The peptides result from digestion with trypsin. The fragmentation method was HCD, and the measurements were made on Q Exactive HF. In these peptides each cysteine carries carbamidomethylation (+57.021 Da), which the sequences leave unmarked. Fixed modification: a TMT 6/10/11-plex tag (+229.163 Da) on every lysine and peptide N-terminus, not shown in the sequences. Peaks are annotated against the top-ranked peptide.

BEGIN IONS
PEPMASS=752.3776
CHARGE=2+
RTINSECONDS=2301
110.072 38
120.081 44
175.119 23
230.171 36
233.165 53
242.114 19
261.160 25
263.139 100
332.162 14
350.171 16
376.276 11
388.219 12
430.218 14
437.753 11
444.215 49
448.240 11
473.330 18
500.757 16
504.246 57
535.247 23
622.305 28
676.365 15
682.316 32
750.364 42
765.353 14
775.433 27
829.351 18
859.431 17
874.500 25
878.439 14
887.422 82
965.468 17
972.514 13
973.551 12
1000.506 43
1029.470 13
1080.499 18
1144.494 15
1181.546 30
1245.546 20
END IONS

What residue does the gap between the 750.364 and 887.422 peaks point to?
Measured gap 137.058 versus residue mass 137.059: a match to histidine (H).

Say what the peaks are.
110.07 Imm-H, 120.08 Imm-F, 230.17 intact tag, 242.11 internal-PGS, 263.14 y2, 332.16 y3-H2O, 350.17 y3, 444.22 b5^2, 500.76 b6^2, 504.25 y5, 622.31 b3, 750.36 b4, 859.43 a5, 887.42 b5, 972.51 a6, 1000.51 b6

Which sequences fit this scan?
1. YNDQHIPGSPF 99%